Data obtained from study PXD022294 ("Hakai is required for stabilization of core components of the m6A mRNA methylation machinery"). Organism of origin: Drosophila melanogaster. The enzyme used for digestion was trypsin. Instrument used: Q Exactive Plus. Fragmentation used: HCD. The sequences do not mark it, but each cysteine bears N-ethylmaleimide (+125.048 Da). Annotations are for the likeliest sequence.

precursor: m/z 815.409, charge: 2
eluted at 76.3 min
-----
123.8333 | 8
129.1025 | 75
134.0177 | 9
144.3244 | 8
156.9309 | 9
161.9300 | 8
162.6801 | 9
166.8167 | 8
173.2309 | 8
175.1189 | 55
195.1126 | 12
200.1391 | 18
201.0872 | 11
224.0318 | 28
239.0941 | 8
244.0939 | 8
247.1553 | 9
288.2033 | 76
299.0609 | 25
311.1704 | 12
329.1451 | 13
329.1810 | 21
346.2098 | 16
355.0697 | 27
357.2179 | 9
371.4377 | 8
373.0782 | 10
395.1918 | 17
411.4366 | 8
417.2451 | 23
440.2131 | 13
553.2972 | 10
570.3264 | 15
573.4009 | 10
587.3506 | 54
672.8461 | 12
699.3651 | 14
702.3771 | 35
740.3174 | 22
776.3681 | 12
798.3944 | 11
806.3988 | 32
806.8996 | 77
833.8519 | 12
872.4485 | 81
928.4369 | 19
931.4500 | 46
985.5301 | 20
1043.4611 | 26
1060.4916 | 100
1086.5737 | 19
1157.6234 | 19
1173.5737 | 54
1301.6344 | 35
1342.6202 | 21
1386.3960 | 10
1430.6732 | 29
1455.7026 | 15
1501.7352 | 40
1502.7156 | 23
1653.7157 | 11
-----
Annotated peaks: 175.1189 -> y1 | 200.1391 -> b2 | 201.0872 -> AE internal | 244.0939 -> EN internal | 288.2033 -> y2 | 311.1704 -> b3-H2O | 329.1451 -> AEQ internal | 329.1810 -> b3 | 417.2451 -> y3 | 440.2131 -> b4-NH3 | 553.2972 -> b5-NH3 | 570.3264 -> b5 | 587.3506 -> y5 | 699.3651 -> b6 | 702.3771 -> y6 | 806.3988 -> p-H2O²⁺ | 806.8996 -> p-NH3²⁺ | 928.4369 -> b8 | 931.4500 -> y8 | 1043.4611 -> b9 | 1060.4916 -> y9 | 1173.5737 -> y10 | 1301.6344 -> y11 | 1342.6202 -> b12 | 1430.6732 -> y12 | 1455.7026 -> b13
Matches:
1. KAEQLENDDAVEIR [0.99]
Modifications: none
Calculated monoisotopic mass: 1628.8006 Da
Cleavages seen: 10 of 13
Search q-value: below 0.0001